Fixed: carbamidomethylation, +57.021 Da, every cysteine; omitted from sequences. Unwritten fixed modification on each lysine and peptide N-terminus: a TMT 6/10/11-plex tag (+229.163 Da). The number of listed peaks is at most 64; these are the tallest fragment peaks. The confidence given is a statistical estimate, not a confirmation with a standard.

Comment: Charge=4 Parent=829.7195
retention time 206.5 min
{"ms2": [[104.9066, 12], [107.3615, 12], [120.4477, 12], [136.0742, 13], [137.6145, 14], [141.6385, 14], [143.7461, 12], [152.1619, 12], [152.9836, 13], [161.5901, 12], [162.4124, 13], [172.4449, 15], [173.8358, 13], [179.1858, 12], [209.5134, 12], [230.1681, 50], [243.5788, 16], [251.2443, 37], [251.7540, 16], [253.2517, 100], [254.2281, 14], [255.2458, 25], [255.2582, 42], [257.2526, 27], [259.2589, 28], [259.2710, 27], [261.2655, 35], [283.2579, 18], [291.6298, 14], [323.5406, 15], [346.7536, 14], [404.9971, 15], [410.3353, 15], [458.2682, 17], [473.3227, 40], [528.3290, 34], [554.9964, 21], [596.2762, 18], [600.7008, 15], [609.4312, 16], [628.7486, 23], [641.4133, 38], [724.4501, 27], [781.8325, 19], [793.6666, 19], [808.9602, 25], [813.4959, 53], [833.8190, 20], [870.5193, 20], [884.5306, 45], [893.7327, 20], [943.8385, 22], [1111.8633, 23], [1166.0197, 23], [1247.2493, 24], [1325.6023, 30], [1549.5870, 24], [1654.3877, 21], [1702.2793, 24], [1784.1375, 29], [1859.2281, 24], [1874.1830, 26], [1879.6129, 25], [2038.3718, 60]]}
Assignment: INAITAAAEASCLILSVDETVKNPK
Confidence: low
Precursor neutral mass: 3314.849 Da
Annotated peaks:
- whole tag, 230.17
- y2, 473.32
- b3, 528.33
- b4, 641.41
- b5-H2O, 724.45
- b6, 813.50
- b7, 884.53

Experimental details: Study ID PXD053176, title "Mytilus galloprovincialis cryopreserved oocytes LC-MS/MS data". The sample comes from Mytilus galloprovincialis. Experimental condition: material: oocytes; multiplexed conditions: seawater control, DMSO 1.5 M, ethylene glycol 1.5 M, each cryoprotectant with flash freezing or monitored slow freezing; fraction: 7. The protein sample was treated with trypsin for digestion. Instrument of acquisition: LTQ Orbitrap Elite.